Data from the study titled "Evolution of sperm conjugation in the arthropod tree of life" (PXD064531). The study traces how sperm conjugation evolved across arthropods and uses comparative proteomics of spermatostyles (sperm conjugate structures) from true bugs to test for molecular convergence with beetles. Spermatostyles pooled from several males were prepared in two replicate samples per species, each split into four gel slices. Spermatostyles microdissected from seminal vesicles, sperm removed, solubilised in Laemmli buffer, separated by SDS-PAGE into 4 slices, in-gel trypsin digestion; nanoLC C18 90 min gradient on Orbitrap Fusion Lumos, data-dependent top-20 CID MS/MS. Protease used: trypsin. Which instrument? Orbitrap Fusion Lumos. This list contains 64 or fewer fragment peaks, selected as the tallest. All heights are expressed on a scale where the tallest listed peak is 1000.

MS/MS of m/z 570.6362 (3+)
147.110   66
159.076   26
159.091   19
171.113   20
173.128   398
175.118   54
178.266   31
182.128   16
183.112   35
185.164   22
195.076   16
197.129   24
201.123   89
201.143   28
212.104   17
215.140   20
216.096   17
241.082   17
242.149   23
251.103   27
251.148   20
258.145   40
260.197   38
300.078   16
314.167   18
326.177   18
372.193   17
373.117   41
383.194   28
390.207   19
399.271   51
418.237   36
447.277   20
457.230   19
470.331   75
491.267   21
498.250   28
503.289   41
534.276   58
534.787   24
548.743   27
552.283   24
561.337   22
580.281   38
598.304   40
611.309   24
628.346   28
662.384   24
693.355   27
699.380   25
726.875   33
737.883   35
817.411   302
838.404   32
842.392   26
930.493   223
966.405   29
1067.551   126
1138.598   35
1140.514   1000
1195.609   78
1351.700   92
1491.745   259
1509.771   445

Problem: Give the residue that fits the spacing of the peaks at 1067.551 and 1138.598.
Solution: gap=71.047; residue=alanine (A); residue mass=71.037

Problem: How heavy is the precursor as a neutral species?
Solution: First m/z − 1.00728, then × 3: 1708.887 Da.

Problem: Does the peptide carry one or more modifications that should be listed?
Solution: Modifications to report: none.

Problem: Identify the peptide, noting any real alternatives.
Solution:
- SLGTGVGAHLANEIQSR, 99%

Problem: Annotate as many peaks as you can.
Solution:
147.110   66 [none]
159.076   26 [internal-GT]
159.091   19 [none]
171.113   20 [internal-LG]
173.128   398 [a2]
175.118   54 [y1]
178.266   31 [none]
182.128   16 [none]
183.112   35 [b2-H2O]
185.164   22 [none]
195.076   16 [none]
197.129   24 [none]
201.123   89 [b2]
201.143   28 [none]
212.104   17 [none]
215.140   20 [none]
216.096   17 [internal-QS]
241.082   17 [none]
242.149   23 [internal-IQ]
251.103   27 [none]
251.148   20 [internal-HL]
258.145   40 [b3]
260.197   38 [none]
300.078   16 [none]
314.167   18 [none]
326.177   18 [none]
372.193   17 [y3-H2O]
373.117   41 [none]
383.194   28 [none]
390.207   19 [y3]
399.271   51 [none]
418.237   36 [none]
447.277   20 [none]
457.230   19 [none]
470.331   75 [none]
491.267   21 [none]
498.250   28 [none]
503.289   41 [y4]
534.276   58 [y9²⁺]
534.787   24 [none]
548.743   27 [none]
552.283   24 [none]
561.337   22 [none]
580.281   38 [none]
598.304   40 [y11²⁺]
611.309   24 [none]
628.346   28 [none]
662.384   24 [none]
693.355   27 [none]
699.380   25 [none]
726.875   33 [y14²⁺]
737.883   35 [none]
817.411   302 [y7]
838.404   32 [none]
842.392   26 [none]
930.493   223 [y8]
966.405   29 [none]
1067.551   126 [y9]
1138.598   35 [y10]
1140.514   1000 [none]
1195.609   78 [y11]
1351.700   92 [y13]
1491.745   259 [y15-H2O]
1509.771   445 [y15]

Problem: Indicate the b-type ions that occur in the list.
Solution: b2 and b3.

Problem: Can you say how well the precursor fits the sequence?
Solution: The error is +0.7 ppm, given a calculated m/z of 570.6358.

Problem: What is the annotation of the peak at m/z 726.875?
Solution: At m/z 726.875: y14²⁺, corresponding to the last 14 residues (TGVGAHLANEIQSR), charge 2+.